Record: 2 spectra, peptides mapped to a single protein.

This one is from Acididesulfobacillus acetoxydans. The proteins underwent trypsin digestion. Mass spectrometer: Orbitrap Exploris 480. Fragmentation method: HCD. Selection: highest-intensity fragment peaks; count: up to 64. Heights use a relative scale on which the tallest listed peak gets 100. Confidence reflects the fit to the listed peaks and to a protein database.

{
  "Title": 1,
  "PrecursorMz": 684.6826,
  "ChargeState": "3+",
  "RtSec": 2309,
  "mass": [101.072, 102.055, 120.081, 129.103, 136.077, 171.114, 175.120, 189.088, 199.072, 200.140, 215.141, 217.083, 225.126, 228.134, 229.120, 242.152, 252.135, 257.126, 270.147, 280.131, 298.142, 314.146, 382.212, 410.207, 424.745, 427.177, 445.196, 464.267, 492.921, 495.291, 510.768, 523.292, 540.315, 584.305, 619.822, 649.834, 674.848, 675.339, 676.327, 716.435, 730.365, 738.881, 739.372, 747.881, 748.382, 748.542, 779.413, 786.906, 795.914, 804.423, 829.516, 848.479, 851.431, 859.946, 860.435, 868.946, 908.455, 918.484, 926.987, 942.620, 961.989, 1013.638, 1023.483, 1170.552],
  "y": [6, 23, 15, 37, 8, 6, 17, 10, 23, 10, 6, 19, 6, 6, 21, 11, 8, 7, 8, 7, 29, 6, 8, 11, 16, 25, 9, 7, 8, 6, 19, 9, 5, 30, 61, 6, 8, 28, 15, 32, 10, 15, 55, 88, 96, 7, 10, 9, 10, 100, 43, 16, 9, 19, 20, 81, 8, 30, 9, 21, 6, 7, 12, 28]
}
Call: ESVELQQAFGDMVSSLRR
Posterior probability: 0.99
Ions assigned:
mz,ion
804.423,y(14)^2
748.382,y(13)^2 isotope
747.881,y(13)^2
868.946,y(15)^2
619.822,y(11)^2
739.372,y(13)-NH3^2
584.305,y(10)^2
918.484,y(16)^2
298.142,b(3)-H2O
675.339,y(12)-NH3^2
199.072,b(2)-H2O
102.055,a(1)
229.120,int VE
860.435,y(15)-NH3^2
217.083,b(2)
510.768,y(9)^2
859.946,y(15)-H2O^2
175.120,y(1)
848.479,y(7)
424.745,y(7)^2
120.081,imm. F
738.881,y(13)-H2O^2
795.914,y(14)-NH3^2
189.088,a(2)
445.196,b(4)
674.848,y(12)-H2O^2
257.126,int QQ
961.989,y(17)^2
101.072,imm. Q
Probably co-isolated: LGANAILGVSLAAAK (2+, m/z 684.92): b(2) 171.114, b(3) 242.152, b(6) 540.315, y(8) 716.435, y(9) 829.516, y(11) 1013.638

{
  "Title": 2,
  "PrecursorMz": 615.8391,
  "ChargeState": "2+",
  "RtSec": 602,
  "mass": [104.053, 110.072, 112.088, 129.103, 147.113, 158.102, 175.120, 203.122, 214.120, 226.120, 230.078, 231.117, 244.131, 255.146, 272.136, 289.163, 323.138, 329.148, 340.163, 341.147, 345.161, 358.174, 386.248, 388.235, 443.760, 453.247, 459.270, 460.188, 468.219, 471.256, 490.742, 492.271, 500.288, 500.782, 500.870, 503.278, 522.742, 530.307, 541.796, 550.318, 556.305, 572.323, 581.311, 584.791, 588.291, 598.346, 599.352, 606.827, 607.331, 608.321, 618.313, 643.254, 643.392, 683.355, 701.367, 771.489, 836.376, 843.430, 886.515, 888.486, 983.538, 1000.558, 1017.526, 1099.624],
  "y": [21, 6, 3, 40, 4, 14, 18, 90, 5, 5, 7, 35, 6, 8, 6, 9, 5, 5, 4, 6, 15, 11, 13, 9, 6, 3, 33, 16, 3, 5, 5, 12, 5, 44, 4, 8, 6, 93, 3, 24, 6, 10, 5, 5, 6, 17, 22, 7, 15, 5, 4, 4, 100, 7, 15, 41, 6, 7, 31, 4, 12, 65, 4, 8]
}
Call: MVNDKLAAVNR
Posterior probability: 0.99
Ions assigned:
mz,ion
643.392,y(6)
530.307,y(5)
203.122,a(2)
1000.558,y(9)
500.782,y(9)^2
771.489,y(7)
231.117,b(2)
459.270,y(4)
886.515,y(8)
550.318,y(10)^2
104.053,imm. M
175.120,y(1)
460.188,b(4)
701.367,b(6)
345.161,b(3)
386.248,y(7)^2
983.538,y(9)-NH3
492.271,y(9)-NH3^2
358.174,int NDK
388.235,y(3)
289.163,y(2)
1099.624,y(10)
683.355,b(6)-H2O
606.827,precursor-H2O^2
230.078,int ND
272.136,y(2)-NH3
443.760,y(8)^2
244.131,int DK
214.120,int VN
471.256,int NDKL
329.148,int VND
112.088,imm. R-NH3

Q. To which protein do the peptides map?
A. Methyl-accepting chemotaxis (MCP) signaling domain protein (DEACI_0269, A0A8S0VVJ5).

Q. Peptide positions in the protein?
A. MVNDKLAAVNR (169-179), ESVELQQAFGDMVSSLRR (251-268).

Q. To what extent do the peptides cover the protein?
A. In residues: 29 of 576, or 5%.